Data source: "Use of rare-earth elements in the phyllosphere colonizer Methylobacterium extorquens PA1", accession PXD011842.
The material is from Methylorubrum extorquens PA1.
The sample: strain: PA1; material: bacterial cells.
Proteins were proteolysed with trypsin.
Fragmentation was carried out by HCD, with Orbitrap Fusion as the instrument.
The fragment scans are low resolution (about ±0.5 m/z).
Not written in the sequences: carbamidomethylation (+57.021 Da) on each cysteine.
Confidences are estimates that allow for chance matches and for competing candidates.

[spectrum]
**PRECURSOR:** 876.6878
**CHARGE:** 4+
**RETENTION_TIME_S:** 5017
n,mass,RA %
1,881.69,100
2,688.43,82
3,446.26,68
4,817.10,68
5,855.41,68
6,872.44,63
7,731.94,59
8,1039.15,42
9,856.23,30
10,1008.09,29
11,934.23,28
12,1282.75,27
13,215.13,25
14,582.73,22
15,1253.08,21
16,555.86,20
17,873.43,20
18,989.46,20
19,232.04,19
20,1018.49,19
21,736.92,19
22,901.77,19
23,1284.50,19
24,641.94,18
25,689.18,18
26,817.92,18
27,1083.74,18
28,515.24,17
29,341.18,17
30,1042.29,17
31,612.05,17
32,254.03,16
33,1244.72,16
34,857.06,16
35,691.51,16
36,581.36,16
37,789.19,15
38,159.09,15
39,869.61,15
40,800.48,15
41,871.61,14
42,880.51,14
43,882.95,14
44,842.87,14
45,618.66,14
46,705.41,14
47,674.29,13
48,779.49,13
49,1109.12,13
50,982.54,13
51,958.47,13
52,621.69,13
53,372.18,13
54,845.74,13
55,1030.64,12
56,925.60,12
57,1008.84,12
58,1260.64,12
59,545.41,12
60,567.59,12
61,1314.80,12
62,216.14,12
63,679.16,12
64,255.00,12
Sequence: ACITPVSAAEGQEITTIEGLSPDGNHPVQVAWR
Match probability: 99%
Mass error: +2.0 ppm; Cleavages seen: 10 of 32; Measured neutral mass: 3502.722 Da; Order not fixed by the main ion series: A1-C2, I3-T4, P5-A8, A9-E10, G11-I14, T15-I17, G19-L20, P22-H26, P27-R33
Fragment matches: immonium W 159.09, b2 232.04, b4 446.26, a5 515.24, y12^2 688.43, y13^2 731.94, b8 800.48, y15^2 817.10, y7 855.41, y7 13C 856.23, y16^2 881.69, y19^2 1039.15, y23^2 1253.08, y11-H2O 1260.64